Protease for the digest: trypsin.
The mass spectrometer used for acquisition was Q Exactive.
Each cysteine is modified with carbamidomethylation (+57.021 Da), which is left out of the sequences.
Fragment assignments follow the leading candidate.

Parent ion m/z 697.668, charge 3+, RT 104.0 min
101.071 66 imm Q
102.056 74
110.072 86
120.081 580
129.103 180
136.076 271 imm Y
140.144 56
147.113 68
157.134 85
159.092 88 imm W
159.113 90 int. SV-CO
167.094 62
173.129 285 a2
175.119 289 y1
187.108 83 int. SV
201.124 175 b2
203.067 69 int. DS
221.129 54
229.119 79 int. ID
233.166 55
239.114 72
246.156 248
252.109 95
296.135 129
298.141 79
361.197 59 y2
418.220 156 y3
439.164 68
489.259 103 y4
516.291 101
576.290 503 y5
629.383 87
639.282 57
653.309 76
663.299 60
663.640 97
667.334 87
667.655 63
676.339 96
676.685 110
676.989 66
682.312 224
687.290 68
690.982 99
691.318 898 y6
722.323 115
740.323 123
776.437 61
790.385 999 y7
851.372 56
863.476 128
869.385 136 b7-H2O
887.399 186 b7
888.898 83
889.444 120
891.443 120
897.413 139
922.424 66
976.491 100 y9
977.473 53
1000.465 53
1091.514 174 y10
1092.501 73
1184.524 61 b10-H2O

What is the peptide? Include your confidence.
TVYMQTYIDSVVDSAGWR (confident)

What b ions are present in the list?
b2 and b7.

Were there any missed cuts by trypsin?
No, none.

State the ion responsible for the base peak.
Assignment for m/z 790.385: y7, i.e. the last 7 residues (VDSAGWR), charge 1+.

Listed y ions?
y1, y2, y3, y4, y5, y6, y7, y9 and y10.